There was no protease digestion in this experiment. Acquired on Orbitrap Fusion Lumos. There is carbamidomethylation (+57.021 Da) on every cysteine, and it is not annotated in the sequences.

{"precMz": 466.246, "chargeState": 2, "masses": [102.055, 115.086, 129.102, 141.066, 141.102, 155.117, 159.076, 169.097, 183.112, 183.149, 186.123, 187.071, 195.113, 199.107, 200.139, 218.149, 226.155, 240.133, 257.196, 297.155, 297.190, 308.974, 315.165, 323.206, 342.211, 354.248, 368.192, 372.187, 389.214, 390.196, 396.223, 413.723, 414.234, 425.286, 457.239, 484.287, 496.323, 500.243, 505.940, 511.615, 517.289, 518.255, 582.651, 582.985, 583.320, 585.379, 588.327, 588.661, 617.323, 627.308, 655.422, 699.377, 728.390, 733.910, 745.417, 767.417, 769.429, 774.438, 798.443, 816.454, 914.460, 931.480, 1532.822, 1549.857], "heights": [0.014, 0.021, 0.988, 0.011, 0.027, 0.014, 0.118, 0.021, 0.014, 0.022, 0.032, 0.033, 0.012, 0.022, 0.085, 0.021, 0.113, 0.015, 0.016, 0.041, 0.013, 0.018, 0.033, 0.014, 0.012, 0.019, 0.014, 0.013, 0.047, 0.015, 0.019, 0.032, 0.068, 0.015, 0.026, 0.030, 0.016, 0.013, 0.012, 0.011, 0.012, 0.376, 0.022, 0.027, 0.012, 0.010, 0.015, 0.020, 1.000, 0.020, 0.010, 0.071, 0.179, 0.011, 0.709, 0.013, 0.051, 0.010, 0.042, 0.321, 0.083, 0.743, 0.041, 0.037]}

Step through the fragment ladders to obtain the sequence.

With m/z 466.246 and charge 2+, the precursor has a neutral mass of 930.477 Da.

The y series is read from the C-terminus and starts from water plus a proton (19.018):
y(n) 389.214: +370.196 = a gap of unknown composition
y(n) 518.255: +129.041 = E
y(n) 617.323: +99.068 = V
y(n) 745.417: +128.094 = K
y(n) 816.454: +71.037 = A
Last y ion to MH+: 115.03 = D

b series, N-terminal end first, starting from the mass of a proton (1.007):
b(n) 187.071: +186.064 = a gap that could be W, or A + D, or E + G
b(n) 315.165: +128.094 = K
b(n) 414.234: +99.069 = V
b(n) 699.377: +285.143 = a gap that could be E + R, or V + W
b(n) 798.443: +99.066 = V
What remains between the final b ion and the whole peptide (MH+, less water)? 115.03 = D

Joining the ladders at b 699.377 and y 389.214: 156.10 = R

Sequence matched: DAKVERVD (theoretical mass 930.477 Da).

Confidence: very high, 99%
Marked peaks: E immonium at 102.055; a2 at 159.076; b2 at 187.071; b4-NH3 2+ at 199.107; internal AK at 200.139; b3-H2O at 297.155; b3 at 315.165; y3-NH3 at 372.187; y3 at 389.214; b4-H2O at 396.223; b4 at 414.234; parent-H2O 2+ at 457.239; internal VERV at 484.287; y4-H2O at 500.243; y4 at 518.255; y5 at 617.323; b6 at 699.377; y6-NH3 at 728.390; y6 at 745.417; b7 at 798.443; y7 at 816.454; parent at 931.480